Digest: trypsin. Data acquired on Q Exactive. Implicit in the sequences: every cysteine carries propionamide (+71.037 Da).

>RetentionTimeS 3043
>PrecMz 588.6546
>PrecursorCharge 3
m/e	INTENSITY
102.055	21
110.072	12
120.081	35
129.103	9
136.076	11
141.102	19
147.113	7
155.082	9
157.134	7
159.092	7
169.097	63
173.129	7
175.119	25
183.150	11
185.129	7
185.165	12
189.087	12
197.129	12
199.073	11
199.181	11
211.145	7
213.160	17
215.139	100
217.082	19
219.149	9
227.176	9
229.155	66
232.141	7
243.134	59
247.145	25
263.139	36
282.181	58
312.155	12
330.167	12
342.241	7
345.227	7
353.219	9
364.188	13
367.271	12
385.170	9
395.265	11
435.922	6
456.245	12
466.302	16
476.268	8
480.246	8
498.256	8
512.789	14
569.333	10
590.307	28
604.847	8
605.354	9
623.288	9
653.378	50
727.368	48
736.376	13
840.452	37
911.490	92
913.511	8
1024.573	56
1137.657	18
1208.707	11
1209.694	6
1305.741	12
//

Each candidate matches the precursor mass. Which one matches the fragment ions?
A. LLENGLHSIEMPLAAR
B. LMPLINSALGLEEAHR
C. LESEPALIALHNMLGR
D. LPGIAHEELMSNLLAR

Answer: C

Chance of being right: 99%
Ion assignments:
- 102.055: imm(E)
- 110.072: imm(H)
- 141.102: internal PA-CO
- 157.134: internal AL-CO
- 169.097: internal PA
- 175.119: y1
- 185.129: internal AL
- 189.087: internal ES-CO
- 199.073: internal ES-H2O
- 199.181: internal LI-CO
- 215.139: a2
- 217.082: internal ES
- 227.176: internal LI
- 232.141: y2
- 243.134: b2
- 282.181: internal PAL
- 312.155: b3-H2O
- 330.167: b3
- 345.227: y3
- 364.188: y6^2
- 385.170: internal SEPA
- 395.265: internal PALI
- 456.245: y8^2
- 466.302: internal PALIA
- 476.268: y4
- 512.789: y9^2
- 569.333: y10^2
- 590.307: y5
- 604.847: y11^2
- 605.354: y11^2 iso1
- 653.378: y12^2
- 727.368: y6
- 840.452: y7
- 911.490: y8
- 1024.573: y9
- 1137.657: y10
- 1305.741: y12